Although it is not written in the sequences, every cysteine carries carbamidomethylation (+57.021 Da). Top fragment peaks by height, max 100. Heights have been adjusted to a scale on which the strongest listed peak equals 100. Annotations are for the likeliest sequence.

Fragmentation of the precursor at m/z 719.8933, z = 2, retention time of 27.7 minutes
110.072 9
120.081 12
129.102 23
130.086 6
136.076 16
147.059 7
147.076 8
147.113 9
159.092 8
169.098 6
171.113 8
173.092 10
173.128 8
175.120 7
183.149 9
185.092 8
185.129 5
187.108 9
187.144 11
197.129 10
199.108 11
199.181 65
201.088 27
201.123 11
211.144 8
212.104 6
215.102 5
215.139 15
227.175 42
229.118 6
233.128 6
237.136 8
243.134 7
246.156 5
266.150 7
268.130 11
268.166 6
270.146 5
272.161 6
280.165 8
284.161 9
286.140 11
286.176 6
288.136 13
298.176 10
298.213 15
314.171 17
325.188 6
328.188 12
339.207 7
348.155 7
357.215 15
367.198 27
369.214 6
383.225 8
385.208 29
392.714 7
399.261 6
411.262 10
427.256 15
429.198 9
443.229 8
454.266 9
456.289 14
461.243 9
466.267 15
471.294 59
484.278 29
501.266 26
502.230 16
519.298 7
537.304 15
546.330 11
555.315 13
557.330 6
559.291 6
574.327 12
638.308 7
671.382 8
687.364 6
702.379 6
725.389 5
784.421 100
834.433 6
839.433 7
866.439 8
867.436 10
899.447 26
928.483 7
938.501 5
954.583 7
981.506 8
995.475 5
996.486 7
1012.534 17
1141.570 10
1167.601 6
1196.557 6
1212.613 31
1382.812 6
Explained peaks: 147.113 (y1 +K), 471.294 (y4 +PNL), 687.364 (y6 +SE), 784.421 (y7 +P), 392.714 (y7^2), 899.447 (y8 +D), 1012.534 (y9 +L), 1141.570 (y10 +E), 1212.613 (y11 +A), 227.175 (b2 +LI), 298.213 (b3 +A), 427.256 (b4 +E), 129.102 (y1-H2O), 130.086 (y1-NH3), 357.215 (y3-NH3), 454.266 (y4-NH3), 199.181 (a2), 399.261 (a4), 314.171 (int(IAE)), 325.188 (int(PNL)), 429.198 (int(AELD))
Call: LIAELDPSEPNLK (0.99)
PTMs: none; Theoretical neutral mass: 1437.7715 Da; Precursor mass error: +0.4 ppm; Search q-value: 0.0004; Protein match: Golgi to ER traffic protein 4 (GET4, Q12125); Species: Saccharomyces cerevisiae; Observed mass: 1437.772 Da

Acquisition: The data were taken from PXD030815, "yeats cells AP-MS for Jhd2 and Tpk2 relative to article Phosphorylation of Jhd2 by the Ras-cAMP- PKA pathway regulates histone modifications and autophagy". Sample source (organism): Saccharomyces cerevisiae. Recorded for this sample: material: affinity-purified protein complexes from cell lysate; medium: YPD rich medium; time: grown to OD600 1.0; extract: anti-FLAG or IgG bead affinity purification, on-bead trypsin digest. enzyme=trypsin. Setup: Q Exactive HF, HCD.